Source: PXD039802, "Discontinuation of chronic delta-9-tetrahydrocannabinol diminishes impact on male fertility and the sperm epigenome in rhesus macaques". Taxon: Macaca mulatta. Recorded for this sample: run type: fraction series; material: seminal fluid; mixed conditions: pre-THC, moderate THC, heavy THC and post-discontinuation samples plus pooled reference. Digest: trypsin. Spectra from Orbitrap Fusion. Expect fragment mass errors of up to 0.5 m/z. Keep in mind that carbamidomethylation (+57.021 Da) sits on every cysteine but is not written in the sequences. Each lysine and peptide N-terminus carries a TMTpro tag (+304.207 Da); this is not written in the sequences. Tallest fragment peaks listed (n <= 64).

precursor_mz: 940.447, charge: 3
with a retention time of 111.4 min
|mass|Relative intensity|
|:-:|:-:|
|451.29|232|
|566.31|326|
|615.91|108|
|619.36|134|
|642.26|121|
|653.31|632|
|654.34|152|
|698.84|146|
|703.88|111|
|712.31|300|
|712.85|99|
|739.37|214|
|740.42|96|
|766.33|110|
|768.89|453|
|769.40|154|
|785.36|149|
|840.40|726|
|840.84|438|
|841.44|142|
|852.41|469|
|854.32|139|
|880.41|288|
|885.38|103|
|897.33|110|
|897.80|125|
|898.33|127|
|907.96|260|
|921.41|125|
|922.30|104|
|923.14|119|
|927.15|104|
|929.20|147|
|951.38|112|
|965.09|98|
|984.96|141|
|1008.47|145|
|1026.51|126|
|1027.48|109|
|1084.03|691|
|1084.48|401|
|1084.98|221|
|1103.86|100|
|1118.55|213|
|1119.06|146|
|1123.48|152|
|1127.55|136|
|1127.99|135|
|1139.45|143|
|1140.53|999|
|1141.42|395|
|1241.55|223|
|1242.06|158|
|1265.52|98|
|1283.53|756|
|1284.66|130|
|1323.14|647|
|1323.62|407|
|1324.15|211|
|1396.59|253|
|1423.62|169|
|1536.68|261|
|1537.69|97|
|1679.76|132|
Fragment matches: 451.29 = y(3) +LYR, 566.31 = y(4) +D, 653.31 = y(5) +S, 766.33 = y(6) +L, 880.41 = y(7) +N, 1008.47 = y(8) +Q, 1123.48 = y(9) +D, 1283.53 = y(10) +C, 642.26 = y(10)^2, 1396.59 = y(11) +I, 698.84 = y(11)^2, 1679.76 = y(13) +PW, 840.40 = y(13)^2, 739.37 = b(4), 852.41 = b(5) +I, 1026.51 = b(7) +SS, 1140.53 = b(8) +N, 1423.62 = b(10) +PW, 712.31 = b(10)^2, 1536.68 = b(11) +I, 768.89 = b(11)^2, 1084.03 = b(16)^2, 1127.55 = b(17)^2 +S, 1241.55 = b(19)^2 +DL, 1323.14 = b(20)^2 +Y, 1265.52 = y(10)-H2O, 921.41 = b(6)-H2O, 1118.55 = b(17)-H2O^2, 897.33 = y(14)^2 or b(13)-H2O^2, 654.34 = y(5) M+1, 740.42 = b(4) M+1, 1141.42 = b(8) M+1, 1284.66 = y(10) M+1, 1537.69 = b(11) M+1
Interpretation: DGFDISSNPWICDQNLSDLYR (confidence 0.99)
Modifications: only the fixed ones | Chemical formula: C117[13C]7H184N30[15N]2O41S | Theoretical neutral mass: 2818.3193 Da | Explained intensity: 67% | Protein match: Leucine rich alpha-2-glycoprotein 1 (LRG1, F7HCV8) | Taxon: Macaca mulatta | Order not fixed by the main ion series: D1-D4, P9-W10